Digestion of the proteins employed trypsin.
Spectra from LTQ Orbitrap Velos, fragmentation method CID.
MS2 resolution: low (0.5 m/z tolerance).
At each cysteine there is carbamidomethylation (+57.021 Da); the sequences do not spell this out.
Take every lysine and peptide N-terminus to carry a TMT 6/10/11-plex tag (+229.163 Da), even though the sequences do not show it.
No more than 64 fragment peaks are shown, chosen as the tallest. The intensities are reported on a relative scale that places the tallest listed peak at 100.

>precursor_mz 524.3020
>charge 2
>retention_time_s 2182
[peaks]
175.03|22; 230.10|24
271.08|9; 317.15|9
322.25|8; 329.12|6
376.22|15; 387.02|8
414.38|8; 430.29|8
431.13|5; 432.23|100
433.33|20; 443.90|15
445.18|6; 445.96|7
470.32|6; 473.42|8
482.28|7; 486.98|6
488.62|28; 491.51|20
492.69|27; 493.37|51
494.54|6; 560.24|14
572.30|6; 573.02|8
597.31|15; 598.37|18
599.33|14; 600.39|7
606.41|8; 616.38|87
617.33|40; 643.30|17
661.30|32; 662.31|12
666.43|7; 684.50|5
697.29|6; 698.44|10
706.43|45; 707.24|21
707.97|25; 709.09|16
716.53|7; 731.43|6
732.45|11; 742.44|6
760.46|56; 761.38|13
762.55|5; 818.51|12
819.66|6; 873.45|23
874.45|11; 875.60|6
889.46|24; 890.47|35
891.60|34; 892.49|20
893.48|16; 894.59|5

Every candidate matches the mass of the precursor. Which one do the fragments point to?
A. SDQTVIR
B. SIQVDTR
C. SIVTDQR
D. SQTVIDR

Answer: A (SDQTVIR).

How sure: 99%
Annotation: 175.03 = y1; 616.38 = y5; 731.43 = y6; 317.15 = b1; 432.23 = b2; 560.24 = b3; 661.30 = b4; 760.46 = b5; 873.45 = b6; 470.32 = y4-18; 598.37 = y5-18; 643.30 = b4-18; 742.44 = b5-18; 732.45 = a5; 433.33 = b2 13C; 617.33 = y5 13C; 662.31 = b4 13C; 761.38 = b5 13C; 874.45 = b6 13C